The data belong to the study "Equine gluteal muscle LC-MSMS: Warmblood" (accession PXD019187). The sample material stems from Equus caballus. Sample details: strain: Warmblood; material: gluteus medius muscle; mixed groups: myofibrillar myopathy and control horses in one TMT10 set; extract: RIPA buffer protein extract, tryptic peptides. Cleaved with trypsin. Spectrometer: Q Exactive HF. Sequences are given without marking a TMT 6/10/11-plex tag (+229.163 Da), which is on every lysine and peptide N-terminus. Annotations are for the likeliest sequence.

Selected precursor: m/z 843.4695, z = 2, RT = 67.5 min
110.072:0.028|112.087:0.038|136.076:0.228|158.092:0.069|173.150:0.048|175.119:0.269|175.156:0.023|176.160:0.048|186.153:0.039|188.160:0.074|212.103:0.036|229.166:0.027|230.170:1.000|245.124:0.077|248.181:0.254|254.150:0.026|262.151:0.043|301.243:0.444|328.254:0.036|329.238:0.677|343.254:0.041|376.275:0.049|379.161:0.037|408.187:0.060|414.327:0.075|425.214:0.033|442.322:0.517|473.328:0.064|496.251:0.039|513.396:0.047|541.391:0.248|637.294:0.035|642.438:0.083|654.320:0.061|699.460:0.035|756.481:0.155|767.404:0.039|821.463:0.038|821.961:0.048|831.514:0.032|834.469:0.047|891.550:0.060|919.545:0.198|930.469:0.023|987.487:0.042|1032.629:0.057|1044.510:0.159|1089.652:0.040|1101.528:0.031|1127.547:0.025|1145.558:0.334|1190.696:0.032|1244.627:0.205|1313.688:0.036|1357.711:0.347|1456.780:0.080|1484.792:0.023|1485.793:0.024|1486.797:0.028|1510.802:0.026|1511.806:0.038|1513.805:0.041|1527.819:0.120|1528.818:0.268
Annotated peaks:
  230.170 cleaved tag
  329.238 b1
  442.322 b2
  301.243 a1
  1357.711 y13
  1145.558 y11
  175.119 y1
  541.391 b3
  136.076 imm. Y
  1244.627 y12
  919.545 b7
  1044.510 y10
  756.481 b6
  642.438 b4
  245.124 y2-NH3
  414.327 a2
  158.092 y1-NH3
  654.320 y6
  891.550 a7
  408.187 y3-NH3
  1032.629 b8
  513.396 a3
  834.469 p-H2O²⁺
  262.151 y2
  987.487 y9
  1089.652 b9
  496.251 y4
  767.404 y7
  112.087 imm. R-NH3
  379.161 internal TGGY
  637.294 y6-NH3
  699.460 b5
  425.214 y3
  1190.696 b10
  1127.547 y11-H2O
  930.469 y8
Proposed peptide: VLVTGGYIGTAYSR, very strong, 99%
Mods: only the fixed ones
Monoisotopic mass: 1684.9351 Da
Error: -6.3 ppm
Share of listed intensity explained: 78%
Taxon: Equus caballus
Measured neutral mass: 1684.924 Da
Residues whose order the peaks leave open: none